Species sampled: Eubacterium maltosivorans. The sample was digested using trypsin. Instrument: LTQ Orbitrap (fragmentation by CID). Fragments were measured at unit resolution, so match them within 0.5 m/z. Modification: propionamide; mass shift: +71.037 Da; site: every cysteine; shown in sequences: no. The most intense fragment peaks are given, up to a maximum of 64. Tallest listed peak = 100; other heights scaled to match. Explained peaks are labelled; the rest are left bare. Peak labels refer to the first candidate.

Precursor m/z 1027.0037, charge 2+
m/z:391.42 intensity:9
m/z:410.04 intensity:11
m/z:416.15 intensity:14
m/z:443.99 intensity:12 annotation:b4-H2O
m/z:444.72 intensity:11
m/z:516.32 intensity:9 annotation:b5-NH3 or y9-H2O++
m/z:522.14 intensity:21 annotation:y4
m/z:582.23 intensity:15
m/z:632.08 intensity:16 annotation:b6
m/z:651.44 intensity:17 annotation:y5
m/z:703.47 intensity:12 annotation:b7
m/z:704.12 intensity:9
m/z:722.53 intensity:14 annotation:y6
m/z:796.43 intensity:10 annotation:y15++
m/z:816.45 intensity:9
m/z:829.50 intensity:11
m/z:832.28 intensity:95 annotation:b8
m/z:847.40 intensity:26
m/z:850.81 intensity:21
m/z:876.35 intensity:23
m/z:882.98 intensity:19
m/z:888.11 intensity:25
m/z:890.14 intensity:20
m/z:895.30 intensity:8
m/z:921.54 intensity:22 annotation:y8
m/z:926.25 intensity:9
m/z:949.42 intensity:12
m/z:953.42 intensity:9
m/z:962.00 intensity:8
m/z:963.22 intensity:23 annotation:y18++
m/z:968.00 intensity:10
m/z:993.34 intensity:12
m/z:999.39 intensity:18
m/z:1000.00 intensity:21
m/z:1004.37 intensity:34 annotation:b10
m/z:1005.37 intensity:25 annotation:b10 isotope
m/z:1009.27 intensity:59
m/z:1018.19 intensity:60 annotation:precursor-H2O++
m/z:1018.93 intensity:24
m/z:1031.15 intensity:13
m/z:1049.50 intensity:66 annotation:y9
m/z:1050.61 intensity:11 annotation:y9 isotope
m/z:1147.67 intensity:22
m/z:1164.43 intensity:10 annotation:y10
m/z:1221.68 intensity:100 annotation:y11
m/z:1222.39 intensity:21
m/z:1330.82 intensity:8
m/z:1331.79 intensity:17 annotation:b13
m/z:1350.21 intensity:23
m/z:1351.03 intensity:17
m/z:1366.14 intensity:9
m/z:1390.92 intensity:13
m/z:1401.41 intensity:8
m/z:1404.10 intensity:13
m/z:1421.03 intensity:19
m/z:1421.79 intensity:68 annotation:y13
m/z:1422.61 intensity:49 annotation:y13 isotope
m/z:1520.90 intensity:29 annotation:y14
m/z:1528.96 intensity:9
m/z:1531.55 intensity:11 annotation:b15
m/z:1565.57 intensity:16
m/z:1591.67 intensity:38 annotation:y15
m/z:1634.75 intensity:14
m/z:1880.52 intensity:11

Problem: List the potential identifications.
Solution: KFDAAVAEGDQAKAEEAFR
Estimated confidence: almost certain, 99%

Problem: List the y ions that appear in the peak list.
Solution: y4, y5, y6, y8, y9, y10, y11, y13, y14, y15 and y18.